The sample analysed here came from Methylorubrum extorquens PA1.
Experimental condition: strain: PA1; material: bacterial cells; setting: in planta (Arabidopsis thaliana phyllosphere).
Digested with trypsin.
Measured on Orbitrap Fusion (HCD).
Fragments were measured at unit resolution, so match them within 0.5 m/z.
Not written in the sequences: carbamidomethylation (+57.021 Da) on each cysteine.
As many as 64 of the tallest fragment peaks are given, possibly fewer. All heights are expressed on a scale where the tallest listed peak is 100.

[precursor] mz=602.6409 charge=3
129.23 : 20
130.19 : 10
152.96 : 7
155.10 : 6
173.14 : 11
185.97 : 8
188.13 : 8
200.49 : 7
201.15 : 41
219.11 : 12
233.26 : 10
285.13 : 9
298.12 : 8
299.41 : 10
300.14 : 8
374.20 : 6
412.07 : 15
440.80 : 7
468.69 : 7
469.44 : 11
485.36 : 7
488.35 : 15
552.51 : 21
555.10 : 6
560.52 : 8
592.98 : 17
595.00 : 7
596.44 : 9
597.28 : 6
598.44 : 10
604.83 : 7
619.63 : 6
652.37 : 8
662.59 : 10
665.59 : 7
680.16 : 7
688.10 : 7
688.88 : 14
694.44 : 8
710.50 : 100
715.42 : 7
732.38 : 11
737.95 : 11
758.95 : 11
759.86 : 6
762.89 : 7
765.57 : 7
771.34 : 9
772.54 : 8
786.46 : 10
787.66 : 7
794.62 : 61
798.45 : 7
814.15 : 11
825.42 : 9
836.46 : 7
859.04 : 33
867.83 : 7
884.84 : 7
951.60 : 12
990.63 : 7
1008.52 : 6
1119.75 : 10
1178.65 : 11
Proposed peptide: LKGAVEPYFREEPAEA
ID confidence: 99%
Theoretical neutral mass: 1804.8996 Da | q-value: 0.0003 | From protein: DUF3297 family protein (BK022_07320, A0A1S1P7L2) | Protein positions: 68-83 | Order not fixed by the main ion series: L1-G3, P7-E12
Labelled peaks:
b12 2+	710.50
b14 2+	794.62
y2-H2O	201.15
b15 2+	859.04
y2	219.11
b13 2+	758.95
b5	469.44
b6	598.44
b3	299.41
b6 2+	300.14
b4 2+	185.97
y10 2+	604.83